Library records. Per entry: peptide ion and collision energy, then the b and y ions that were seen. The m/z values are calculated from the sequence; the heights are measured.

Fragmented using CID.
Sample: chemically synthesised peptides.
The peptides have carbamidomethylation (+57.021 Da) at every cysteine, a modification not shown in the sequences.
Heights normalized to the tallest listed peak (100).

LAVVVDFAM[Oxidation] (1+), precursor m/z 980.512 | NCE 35
284.197 2 b3
383.265 10 b4
384.159 4 y3
482.334 12 b5
499.186 19 y4
597.361 19 b6
598.254 24 y5
697.323 21 y6
744.429 76 b7
796.391 16 y7
815.466 100 b8
867.428 5 y8

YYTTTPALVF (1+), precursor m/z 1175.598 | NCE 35
449.276 2 y4
546.329 57 y5
630.277 4 b5
647.376 7 y6
748.424 4 y7
798.367 5 b7
849.472 12 y8
911.451 34 b8
1010.519 100 b9
1012.535 1 y9

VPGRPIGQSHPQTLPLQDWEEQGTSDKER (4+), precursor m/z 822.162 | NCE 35
274.145 1 y4++
304.162 2 y2
310.698 1 b6++
339.208 4 b7++
368.185 2 y6++
396.696 5 y7++
410.251 3 b4
432.257 17 y3
446.754 2 b9++
452.577 9 b13+++
455.541 2 y11+++
460.725 5 y8++
490.272 3 b14+++
493.883 1 y12+++
507.304 5 b5
515.283 9 b10++
522.623 4 b15+++
525.247 6 y9++
536.569 2 y13+++
547.283 5 y4
560.318 2 b16+++
563.809 3 b11++
574.264 1 y14+++
589.768 7 y10++
603.004 5 b17+++
606.615 3 y15+++
620.388 7 b6
627.839 7 b12++
634.315 11 y5
641.346 6 b18+++
644.310 3 y16+++
677.409 6 b7
678.363 10 b13++
682.807 29 y11++
703.373 6 b19+++
720.678 10 y18+++
735.363 73 y6
740.321 17 y12++
746.387 10 b20+++
753.029 48 y19+++
783.431 8 b15++
789.401 11 b21+++
792.385 49 y7
798.716 20 y20+++
804.350 35 y13++
805.468 13 b8
827.726 1 y21+++
832.087 5 b22+++
839.973 27 b16++
851.094 8 b23+++
860.892 5 y14++
870.412 5 y22+++
884.777 3 b24+++
889.420 6 y23+++
892.500 12 b9
904.002 49 b17++
909.419 41 y15++
913.788 4 b25+++
920.443 29 y8
927.114 4 y24+++
952.130 8 b26+++
959.465 15 y25+++
961.516 100 b18++
965.961 15 y16++
994.828 4 b27+++
1011.499 8 y26+++
1016.485 22 y17++
1029.559 64 b10
1030.506 31 y27+++
1037.843 13 b28+++
1049.486 22 y9
1054.555 31 b19++
1062.857 7 y28+++
1080.514 5 y18++
1119.077 21 b20++
1126.612 7 b11
1129.040 35 y19++
1178.528 11 y10
1183.598 21 b21++
1197.570 1 y20++
1247.627 4 b22++
1254.670 2 b12
1364.608 2 y11
1370.178 1 b25++
1468.802 4 b14
1479.635 3 y12

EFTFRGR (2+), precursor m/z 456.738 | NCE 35
175.119 3 y1
232.140 13 y2
318.682 6 y5++
392.217 100 y6++
636.358 6 y5
738.357 6 b6

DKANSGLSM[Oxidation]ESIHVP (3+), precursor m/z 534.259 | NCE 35
215.139 3 y2
244.129 3 b2
341.182 1 y6++
343.677 1 b7++
352.198 14 y3
387.193 6 b8++
414.700 16 y7++
429.209 6 b4
458.216 48 y8++
460.711 4 b9++
465.282 11 y4
514.758 10 y9++
516.241 19 b5
525.232 11 b10++
543.268 3 y10++
552.314 17 y5
568.748 7 b11++
573.263 7 b6
586.784 9 y11++
625.290 10 b12++
643.806 3 y12++
679.324 11 y13++
681.357 20 y6
686.347 29 b7
693.820 25 b13++
743.372 100 y14++
773.379 9 b8
828.392 7 y7
915.424 6 y8
920.414 2 b9

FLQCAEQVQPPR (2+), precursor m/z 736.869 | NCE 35
272.172 2 y2
369.224 88 y3
389.218 3 b3
497.283 30 y4
549.249 2 b4
596.352 9 y5
606.793 15 y10++
620.286 6 b5
724.410 8 y6
749.329 4 b6
853.453 9 y7
877.387 9 b7
924.490 5 y8
976.456 32 b8
1084.520 9 y9
1104.514 100 b9
1201.567 2 b10

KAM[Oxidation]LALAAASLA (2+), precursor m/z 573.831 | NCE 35
203.139 6 y2
290.171 12 y3
361.208 6 y4
429.249 19 b9++
432.245 12 y5
460.259 6 b4
472.765 44 b10++
503.282 25 y6
529.307 100 b11++
531.296 19 b5
616.366 12 y7
644.380 31 b6
715.417 25 b7
786.454 25 b8
857.491 38 b9
944.523 56 b10

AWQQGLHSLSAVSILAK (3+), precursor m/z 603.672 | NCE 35
258.124 24 b2
331.234 3 y3
351.231 3 y7++
386.182 7 b3
394.747 4 y8++
411.206 4 b7++
444.318 6 y4
451.289 58 y9++
454.722 3 b8++
494.806 6 y10++
511.264 24 b9++
514.241 13 b4
531.350 15 y5
554.780 28 b10++
563.335 10 y11++
571.262 9 b5
590.299 18 b11++
619.877 6 y12++
630.419 18 y6
639.833 10 b12++
648.388 19 y13++
683.349 6 b13++
684.346 19 b6
701.456 27 y7
712.417 28 y14++
739.891 3 b14++
776.446 100 y15++
788.488 43 y8
796.433 6 b15++
831.952 27 b16++
901.572 1 y9
908.437 9 b8
1021.521 4 b9

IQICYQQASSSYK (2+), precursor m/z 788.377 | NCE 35
242.150 22 b2
310.176 4 y2
321.658 1 y6++
355.234 12 b3
385.688 2 y7++
397.208 7 y3
484.240 16 y4
515.265 6 b4
531.249 2 y9++
571.272 28 y5
611.264 6 y10++
642.309 26 y6
667.806 50 y11++
678.328 11 b5
731.835 15 y12++
770.368 100 y7
806.387 7 b6
898.427 26 y8
934.445 9 b7
1005.482 14 b8
1061.490 43 y9
1092.514 7 b9
1179.546 3 b10
1221.521 79 y10
1266.578 2 b11
1334.604 93 y11
1429.642 6 b12

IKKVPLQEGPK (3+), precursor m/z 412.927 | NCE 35
147.113 9 y1
185.644 3 b3++
235.178 5 b4++
242.186 11 b2
244.166 17 y2
279.648 2 y5++
283.705 8 b5++
301.187 27 y3
336.190 3 y6++
340.247 16 b6++
370.281 17 b3
384.716 48 y7++
404.276 66 b7++
430.230 19 y4
434.250 17 y8++
468.797 16 b8++
469.350 28 b4
497.308 52 b9++
498.298 100 y9++
545.835 25 b10++
558.288 31 y5
562.345 80 y10++
566.402 9 b5
671.372 8 y6
679.487 5 b6
768.425 42 y7
867.493 11 y8
995.588 3 y9

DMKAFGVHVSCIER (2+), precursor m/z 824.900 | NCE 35
304.162 2 y2
375.170 5 b3
417.246 2 y3
446.207 12 b4
450.721 2 y7++
500.256 1 y8++
528.766 2 y9++
536.766 1 b10++
577.276 6 y4
593.275 12 b5
602.301 5 y10++
616.781 1 b11++
637.819 18 y11++
650.297 4 b6
664.308 39 y5
701.867 39 y12++
749.365 19 b7
763.377 24 y6
767.387 100 y13++
886.424 13 b8
900.436 69 y7
985.492 23 b9
999.504 14 y8
1056.526 53 y9
1072.524 4 b10
1203.594 50 y10
1274.631 28 y11
1345.639 3 b12
1474.682 7 b13

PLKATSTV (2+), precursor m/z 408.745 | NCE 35
118.086 4 y1
205.642 6 b4++
211.144 25 b2
219.134 17 y2
306.166 7 y3
339.239 10 b3
350.205 29 b7++
478.251 5 y5
511.324 17 b5
598.356 15 b6
606.346 100 y6
699.404 36 b7
719.430 31 y7

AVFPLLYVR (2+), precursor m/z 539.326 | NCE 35
171.113 4 b2
274.187 3 y2
318.181 13 b3
380.739 14 y6++
437.251 6 y3
454.274 100 y7++
528.318 1 b5
550.335 3 y4
641.402 5 b6
663.419 2 y5
760.472 53 y6
804.465 2 b7
903.534 2 b8
907.540 21 y7

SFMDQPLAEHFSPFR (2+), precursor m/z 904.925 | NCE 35
366.148 3 b3
419.240 13 y3
460.225 2 y7++
481.175 7 b4
495.743 2 y8++
506.272 30 y4
552.285 2 y9++
600.812 12 y10++
609.234 7 b5
653.341 29 y5
664.841 12 y11++
695.808 2 b12++
706.286 3 b6
722.354 14 y12++
744.335 2 b13++
787.875 29 y13++
790.399 38 y6
817.869 3 b14++
819.371 4 b7
861.409 15 y14++
890.408 13 b8
919.442 28 y7
990.479 29 y8
1019.450 6 b9
1103.563 7 y9
1156.509 13 b10
1200.616 100 y10
1303.578 20 b11
1328.675 5 y11
1390.610 13 b12
1443.702 7 y12
1574.742 2 y13
1634.731 3 b14